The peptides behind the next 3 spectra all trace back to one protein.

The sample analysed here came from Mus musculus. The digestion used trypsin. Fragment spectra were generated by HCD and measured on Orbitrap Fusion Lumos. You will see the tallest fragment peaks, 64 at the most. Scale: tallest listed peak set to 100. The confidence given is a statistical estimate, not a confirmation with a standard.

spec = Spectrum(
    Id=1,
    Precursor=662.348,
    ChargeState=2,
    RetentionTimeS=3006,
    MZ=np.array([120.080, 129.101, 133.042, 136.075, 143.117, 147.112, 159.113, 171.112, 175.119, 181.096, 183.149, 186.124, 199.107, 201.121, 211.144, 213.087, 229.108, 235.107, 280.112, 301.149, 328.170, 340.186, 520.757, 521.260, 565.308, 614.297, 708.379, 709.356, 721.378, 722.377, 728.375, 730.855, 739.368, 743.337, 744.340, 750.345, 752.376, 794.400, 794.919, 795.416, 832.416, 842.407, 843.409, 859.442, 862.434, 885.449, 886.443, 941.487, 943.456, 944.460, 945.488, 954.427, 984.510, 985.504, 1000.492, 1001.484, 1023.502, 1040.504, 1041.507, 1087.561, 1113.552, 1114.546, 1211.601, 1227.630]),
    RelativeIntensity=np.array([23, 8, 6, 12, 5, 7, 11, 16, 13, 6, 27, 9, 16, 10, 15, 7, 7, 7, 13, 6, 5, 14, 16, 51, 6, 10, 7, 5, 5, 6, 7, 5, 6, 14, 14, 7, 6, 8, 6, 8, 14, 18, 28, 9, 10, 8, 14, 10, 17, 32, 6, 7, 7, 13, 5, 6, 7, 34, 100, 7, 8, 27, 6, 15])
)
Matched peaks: y1 175.119; y4 614.297; y5 743.337; y6 842.407; y7 943.456; y8 1040.504; y8²⁺ 520.757; b2 171.112; b9-H2O 984.510; a2 143.117; F immonium 120.080; Y immonium 136.075
Peptide candidates:
#1 LGIPTVEEYFR, secure

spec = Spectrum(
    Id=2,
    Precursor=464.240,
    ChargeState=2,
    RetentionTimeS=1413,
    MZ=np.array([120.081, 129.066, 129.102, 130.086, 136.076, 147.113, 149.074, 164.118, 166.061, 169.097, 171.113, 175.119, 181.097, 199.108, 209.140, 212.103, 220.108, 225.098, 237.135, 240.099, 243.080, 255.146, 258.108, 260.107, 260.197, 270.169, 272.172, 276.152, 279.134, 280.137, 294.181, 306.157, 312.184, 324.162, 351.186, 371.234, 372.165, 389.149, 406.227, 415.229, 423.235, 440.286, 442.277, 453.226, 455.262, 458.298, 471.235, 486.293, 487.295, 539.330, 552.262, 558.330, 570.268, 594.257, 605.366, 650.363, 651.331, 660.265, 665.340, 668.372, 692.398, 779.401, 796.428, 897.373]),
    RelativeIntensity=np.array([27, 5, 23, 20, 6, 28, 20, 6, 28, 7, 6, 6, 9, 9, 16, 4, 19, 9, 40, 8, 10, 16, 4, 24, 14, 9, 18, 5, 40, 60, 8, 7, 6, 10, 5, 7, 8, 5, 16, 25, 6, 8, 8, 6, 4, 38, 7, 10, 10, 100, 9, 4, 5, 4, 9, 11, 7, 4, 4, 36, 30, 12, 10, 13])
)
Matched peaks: y1 175.119; y2 272.172; y4 442.277; y5 539.330; y5²⁺ 270.169; y6 668.372; y7 796.428; b2 260.107; b3 389.149; y2-NH3 255.146; y6-H2O 650.363; y7-NH3 779.401; b2-NH3 243.080
Peptide candidates:
#1 MQEPAVPR, secure
Probable co-eluting peptide: VHSFPTLK, charge 2, m/z 464.77; its peaks: y1 147.113; b2 237.135; y2 260.197; y4 458.298; b4 471.235; y5 605.366; y6 692.398

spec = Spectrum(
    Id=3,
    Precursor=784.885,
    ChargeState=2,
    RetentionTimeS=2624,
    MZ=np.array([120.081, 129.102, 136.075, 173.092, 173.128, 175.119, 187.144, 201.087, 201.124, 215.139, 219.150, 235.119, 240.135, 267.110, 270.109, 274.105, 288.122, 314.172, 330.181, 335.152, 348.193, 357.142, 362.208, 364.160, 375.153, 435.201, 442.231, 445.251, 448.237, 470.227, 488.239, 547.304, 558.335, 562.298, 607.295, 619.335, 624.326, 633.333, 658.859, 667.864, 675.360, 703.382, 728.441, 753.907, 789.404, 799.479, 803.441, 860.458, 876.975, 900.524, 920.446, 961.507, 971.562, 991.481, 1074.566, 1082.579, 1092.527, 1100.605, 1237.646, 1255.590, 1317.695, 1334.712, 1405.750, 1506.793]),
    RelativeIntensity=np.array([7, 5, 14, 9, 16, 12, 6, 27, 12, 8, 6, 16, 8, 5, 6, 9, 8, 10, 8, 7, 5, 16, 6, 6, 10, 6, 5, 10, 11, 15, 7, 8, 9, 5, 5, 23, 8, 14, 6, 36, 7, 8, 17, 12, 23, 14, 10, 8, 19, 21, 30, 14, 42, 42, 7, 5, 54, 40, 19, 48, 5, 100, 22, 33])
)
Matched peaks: y1 175.119; y2 335.152; y3 448.237; y4 547.304; y5 675.360; y6 789.404; y7 920.446; y8 991.481; y9 1092.527; y10 1255.590; b2 201.087; b3 314.172; a2 173.092; int(AIY) 348.193; Y immonium 136.075
Peptide candidates:
#1 EAIYTAMNQVLC[Carbamidomethyl]R, secure
Probable co-eluting peptide: ISGETIFVTAPHEATAGIIGVNR, charge 3, m/z 785.09; its peaks: b2 201.124; y4 445.251; b5 488.239; y5 558.335; y7 728.441; y8 799.479; y9 900.524; y10 971.562; y11 1100.605; y13 1334.712; y14 1405.750

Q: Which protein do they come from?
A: Acyl-CoA dehydrogenase family member 10 (Acad10, Q8K370).

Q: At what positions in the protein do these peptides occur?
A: EAIYTAMNQVLCR (385-397), LGIPTVEEYFR (523-533), MQEPAVPR (1061-1068).

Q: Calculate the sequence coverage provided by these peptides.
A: 32 of 1069 residues; coverage 3%.